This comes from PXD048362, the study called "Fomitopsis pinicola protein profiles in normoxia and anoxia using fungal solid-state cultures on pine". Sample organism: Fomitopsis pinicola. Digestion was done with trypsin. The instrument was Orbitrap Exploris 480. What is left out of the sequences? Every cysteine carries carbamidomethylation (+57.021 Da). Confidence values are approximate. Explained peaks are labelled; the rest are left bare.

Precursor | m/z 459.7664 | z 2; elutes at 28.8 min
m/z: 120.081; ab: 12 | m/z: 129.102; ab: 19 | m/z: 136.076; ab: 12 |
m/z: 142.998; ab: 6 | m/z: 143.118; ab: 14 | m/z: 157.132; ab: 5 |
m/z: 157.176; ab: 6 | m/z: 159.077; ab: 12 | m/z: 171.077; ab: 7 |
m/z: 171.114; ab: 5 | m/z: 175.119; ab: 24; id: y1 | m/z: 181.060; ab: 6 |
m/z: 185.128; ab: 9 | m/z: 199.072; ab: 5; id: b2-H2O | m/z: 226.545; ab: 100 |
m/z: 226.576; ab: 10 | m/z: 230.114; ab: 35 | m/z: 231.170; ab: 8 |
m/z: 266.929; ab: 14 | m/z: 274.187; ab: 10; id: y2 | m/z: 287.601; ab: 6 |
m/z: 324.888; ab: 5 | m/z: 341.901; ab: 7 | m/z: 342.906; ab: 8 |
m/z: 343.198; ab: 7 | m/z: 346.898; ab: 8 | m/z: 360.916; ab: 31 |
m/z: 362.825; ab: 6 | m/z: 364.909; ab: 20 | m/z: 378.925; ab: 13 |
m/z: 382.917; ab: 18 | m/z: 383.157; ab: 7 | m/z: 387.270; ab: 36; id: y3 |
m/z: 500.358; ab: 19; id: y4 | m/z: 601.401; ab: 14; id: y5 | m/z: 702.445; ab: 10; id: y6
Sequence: ESTTILVR
Estimated probability: 99%
PTMs: none; Formula: C39H71N11O14; Theoretical neutral mass: 917.5182 Da; Precursor neutral mass: 917.518 Da; Order not shown by the fragments: E1-S2